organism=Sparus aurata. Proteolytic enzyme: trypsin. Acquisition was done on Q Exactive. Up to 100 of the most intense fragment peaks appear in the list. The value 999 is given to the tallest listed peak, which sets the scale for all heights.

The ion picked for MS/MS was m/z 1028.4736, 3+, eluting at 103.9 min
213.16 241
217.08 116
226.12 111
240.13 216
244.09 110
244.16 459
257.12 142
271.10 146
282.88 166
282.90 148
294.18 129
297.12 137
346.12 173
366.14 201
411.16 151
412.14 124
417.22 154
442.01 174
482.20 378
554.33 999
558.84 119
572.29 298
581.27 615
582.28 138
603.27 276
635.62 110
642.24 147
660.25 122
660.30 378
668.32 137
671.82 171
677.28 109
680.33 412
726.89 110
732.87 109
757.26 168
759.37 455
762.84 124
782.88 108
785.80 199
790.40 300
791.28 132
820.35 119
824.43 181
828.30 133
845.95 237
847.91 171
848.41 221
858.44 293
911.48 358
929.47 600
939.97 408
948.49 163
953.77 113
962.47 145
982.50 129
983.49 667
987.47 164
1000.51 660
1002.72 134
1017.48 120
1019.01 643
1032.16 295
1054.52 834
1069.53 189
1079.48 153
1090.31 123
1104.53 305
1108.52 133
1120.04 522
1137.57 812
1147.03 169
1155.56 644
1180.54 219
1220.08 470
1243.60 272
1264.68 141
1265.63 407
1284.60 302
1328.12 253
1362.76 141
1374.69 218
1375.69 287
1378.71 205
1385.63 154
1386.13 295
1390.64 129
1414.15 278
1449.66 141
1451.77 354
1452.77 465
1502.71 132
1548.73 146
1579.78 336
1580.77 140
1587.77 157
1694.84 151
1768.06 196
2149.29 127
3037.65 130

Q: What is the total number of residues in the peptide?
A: Residue count: 31.

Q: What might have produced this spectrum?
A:
  ANAGDSEEAMAASALDSNIQHAAVVNEGGQR [very strong]

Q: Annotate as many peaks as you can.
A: 1054.52 = y21^2; 1137.57 = y11; 983.49 = y19^2; 1000.51 = y10; 1155.56 = y23^2; 1019.01 = y20^2; 929.47 = y9; 1120.04 = y22^2; 1220.08 = y24^2; 759.37 = y7; 939.97 = y18^2; 1265.63 = y12; 660.30 = y6; 1579.78 = y15; 1284.60 = y25^2; 790.40 = y15^2; 1386.13 = y27^2 13C; 858.44 = y8; 1414.15 = y28^2; 1328.12 = y26^2; 848.41 = y16^2 13C; 1378.71 = y13; 346.12 = internal SEE; 847.91 = y16^2; 757.26 = b8-NH3; 417.22 = y4; 1385.63 = y27^2; 411.16 = b5-H2O; 257.12 = b3; 1449.66 = y29^2; 297.12 = b4-NH3; 828.30 = b9-NH3; 982.50 = y10-H2O; 412.14 = b5-NH3; 217.08 = internal SE; 244.09 = internal NE

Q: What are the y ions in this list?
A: y4, y6, y7, y8, y9, y10, y11, y12, y13, y15, y16, y18, y19, y20, y21, y22, y23, y24, y25, y26, y27, y28 and y29.

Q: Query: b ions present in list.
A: b3.

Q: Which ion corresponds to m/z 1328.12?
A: m/z 1328.12 represents y26^2, namely the last 26 residues (SEEAMAASALDSNIQHAAVVNEGGQR), charge 2+.

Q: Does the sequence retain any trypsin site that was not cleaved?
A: No missed sites.